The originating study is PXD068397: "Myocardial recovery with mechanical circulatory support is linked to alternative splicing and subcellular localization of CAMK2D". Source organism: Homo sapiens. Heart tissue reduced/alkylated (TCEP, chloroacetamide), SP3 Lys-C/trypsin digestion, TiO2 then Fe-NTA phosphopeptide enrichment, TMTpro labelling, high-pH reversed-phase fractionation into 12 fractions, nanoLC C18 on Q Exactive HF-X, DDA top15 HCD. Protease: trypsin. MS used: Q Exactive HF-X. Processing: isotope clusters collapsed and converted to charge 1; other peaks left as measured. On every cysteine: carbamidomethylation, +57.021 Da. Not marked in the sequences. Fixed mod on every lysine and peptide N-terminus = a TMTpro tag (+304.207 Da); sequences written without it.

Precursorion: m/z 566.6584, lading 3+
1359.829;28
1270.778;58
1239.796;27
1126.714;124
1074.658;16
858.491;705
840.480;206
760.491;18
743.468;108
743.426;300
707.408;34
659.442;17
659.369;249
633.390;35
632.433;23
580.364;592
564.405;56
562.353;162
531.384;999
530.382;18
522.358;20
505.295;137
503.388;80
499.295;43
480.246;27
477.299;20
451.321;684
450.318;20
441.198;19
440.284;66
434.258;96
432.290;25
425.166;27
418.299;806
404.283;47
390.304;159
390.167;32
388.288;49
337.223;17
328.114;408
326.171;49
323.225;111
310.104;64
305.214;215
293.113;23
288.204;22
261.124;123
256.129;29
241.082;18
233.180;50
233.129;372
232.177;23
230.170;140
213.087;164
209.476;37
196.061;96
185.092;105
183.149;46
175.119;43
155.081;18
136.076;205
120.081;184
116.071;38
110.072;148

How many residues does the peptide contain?
The peptide is 9 residues long.

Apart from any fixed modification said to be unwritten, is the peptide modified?
No modifications to list.

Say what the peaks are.
451.321	y1
580.364	y2
743.426	y3
840.480	y4
418.299	b1
531.384	b2
743.468	b4
858.491	b5
562.353	y2-H2O
390.304	a1
503.388	a2
185.092	internal-PD-CO
213.087	internal-PD
233.129	internal-PY-CO
261.124	internal-PY
293.113	internal-YE
326.171	internal-LPD
328.114	internal-PDD
390.167	internal-PYE
425.166	internal-PDDP
441.198	internal-LPDD
136.076	immonium Y
305.214	tag ion

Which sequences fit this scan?
LLPDDPYEK
Match confidence: 99%
Next best: -

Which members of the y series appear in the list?
y1, y2, y3 and y4.

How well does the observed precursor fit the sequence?
Since the calculated m/z is 566.6584, the error works out to +0.1 ppm.

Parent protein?
Glutathione S-transferase omega-1 (GSTO1, P78417), residues 102 to 110.